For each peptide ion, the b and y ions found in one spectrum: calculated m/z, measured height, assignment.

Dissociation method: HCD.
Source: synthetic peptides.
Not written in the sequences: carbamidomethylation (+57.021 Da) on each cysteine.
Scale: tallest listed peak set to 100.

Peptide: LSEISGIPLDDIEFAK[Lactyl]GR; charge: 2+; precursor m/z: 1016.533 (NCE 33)
175.119 = 18 y1 | 201.123 = 8 b2 | 330.166 = 84 b3 | 443.250 = 70 b4 |
530.282 = 14 b5 | 587.304 = 22 b6 | 797.440 = 4 b8 | 892.489 = 4 y7 |
1332.679 = 100 y11 | 1445.763 = 58 y12 | 1529.773 = 4 b14

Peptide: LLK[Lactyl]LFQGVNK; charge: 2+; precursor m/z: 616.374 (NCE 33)
147.113 = 33 y1 | 227.175 = 24 b2 | 261.156 = 42 y2 | 360.224 = 6 y3 |
417.246 = 40 y4 | 427.292 = 68 b3 | 503.290 = 11 y8 2+ | 540.376 = 5 b4 |
545.304 = 26 y5 | 559.832 = 6 y9 2+ | 687.444 = 2 b5 | 692.373 = 88 y6 |
805.457 = 100 y7 | 1005.573 = 90 y8 | 1118.657 = 13 y9

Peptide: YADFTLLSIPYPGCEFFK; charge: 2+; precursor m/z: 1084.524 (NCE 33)
147.113 = 22 y1 | 294.181 = 10 y2 | 350.135 = 29 b3 | 884.397 = 100 y7 |
1144.513 = 76 y9 | 1344.629 = 11 y11 | 1457.713 = 12 y12